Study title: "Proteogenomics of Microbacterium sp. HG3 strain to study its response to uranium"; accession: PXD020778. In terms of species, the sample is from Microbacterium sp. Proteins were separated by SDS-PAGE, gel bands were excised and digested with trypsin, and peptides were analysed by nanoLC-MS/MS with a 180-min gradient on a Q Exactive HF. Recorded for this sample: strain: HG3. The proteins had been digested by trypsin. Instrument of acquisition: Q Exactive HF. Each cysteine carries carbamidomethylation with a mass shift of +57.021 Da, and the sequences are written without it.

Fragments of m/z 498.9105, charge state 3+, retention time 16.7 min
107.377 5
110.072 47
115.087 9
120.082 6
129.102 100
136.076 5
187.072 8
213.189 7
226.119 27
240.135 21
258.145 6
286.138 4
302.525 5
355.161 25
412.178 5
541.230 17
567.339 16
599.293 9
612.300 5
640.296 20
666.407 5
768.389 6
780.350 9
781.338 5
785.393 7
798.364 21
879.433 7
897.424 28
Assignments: y4 at 599.293; y6 +SV at 785.393; H immonium at 110.072; F immonium at 120.082; Y immonium at 136.076
Suggested sequence: KM(ox)HEAPSVFNYR
Probability: 0.60
Observed mass: 1493.710 Da